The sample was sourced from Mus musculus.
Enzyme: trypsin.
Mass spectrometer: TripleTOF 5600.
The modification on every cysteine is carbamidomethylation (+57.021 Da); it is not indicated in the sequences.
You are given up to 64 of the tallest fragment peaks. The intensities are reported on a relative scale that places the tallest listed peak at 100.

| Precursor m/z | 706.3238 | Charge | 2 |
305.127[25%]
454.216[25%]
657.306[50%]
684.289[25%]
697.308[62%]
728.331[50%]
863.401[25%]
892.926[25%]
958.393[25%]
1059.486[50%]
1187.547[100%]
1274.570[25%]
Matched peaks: 657.306: y(5)+ | 1059.486: y(9)+ | 1187.547: y(10)+ | 1274.570: y(11)+ | 684.289: b(6)+ | 697.308: p-H2O++
Best candidate: HSQTTEAPQCPR [fairly confident, 90%]
Theoretical neutral mass: 1410.6310 Da
Backbone bonds with an ion: 5 of 11
Protein's organism: Mus musculus
Residues whose order the peaks leave open: T4-E6, P8-R12